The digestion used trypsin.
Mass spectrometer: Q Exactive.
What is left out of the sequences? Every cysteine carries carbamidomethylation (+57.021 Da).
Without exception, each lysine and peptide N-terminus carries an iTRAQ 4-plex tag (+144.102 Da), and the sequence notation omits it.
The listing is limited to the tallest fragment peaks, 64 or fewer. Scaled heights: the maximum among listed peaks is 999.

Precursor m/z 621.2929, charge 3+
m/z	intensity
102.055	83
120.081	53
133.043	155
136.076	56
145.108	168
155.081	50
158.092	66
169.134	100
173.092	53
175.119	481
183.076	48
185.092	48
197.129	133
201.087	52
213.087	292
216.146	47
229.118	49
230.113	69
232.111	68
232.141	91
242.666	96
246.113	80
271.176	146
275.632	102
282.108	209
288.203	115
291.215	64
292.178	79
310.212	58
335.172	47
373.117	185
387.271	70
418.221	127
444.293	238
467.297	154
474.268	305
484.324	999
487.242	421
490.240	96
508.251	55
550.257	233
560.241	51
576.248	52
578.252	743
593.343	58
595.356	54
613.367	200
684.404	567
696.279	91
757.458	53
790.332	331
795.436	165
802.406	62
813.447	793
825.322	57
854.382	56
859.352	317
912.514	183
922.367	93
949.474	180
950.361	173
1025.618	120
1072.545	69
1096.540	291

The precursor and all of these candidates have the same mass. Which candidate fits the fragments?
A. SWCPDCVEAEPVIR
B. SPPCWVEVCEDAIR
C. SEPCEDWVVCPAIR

Choice A, SWCPDCVEAEPVIR. Looking at matched b and y ions, we get 15 for A, 4 for B and 3 for C.

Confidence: almost certain
Assignments: 175.119 -> y1 +R; 288.203 -> y2 +I; 387.271 -> y3 +V; 484.324 -> y4 +P; 242.666 -> y4++; 613.367 -> y5 +E; 684.404 -> y6 +A; 813.447 -> y7 +E; 912.514 -> y8 +V; 1072.545 -> y9 +C; 232.141 -> b1 +S; 418.221 -> b2 +W; 578.252 -> b3 +C; 790.332 -> b5 +PD; 950.361 -> b6 +C; 158.092 -> y1-NH3; 271.176 -> y2-NH3; 467.297 -> y4-NH3; 595.356 -> y5-H2O; 795.436 -> y7-H2O; 560.241 -> b3-H2O; 550.257 -> a3; 922.367 -> a6; 169.134 -> internal PV-CO; 173.092 -> internal EA-CO; 183.076 -> internal EA-H2O; 185.092 -> internal PD-CO; 197.129 -> internal PV; 201.087 -> internal EA; 213.087 -> internal PD; 229.118 -> internal VE; 310.212 -> internal PVI; 373.117 -> internal CPD; 102.055 -> immonium E; 133.043 -> immonium C(cam); 145.108 -> tag ion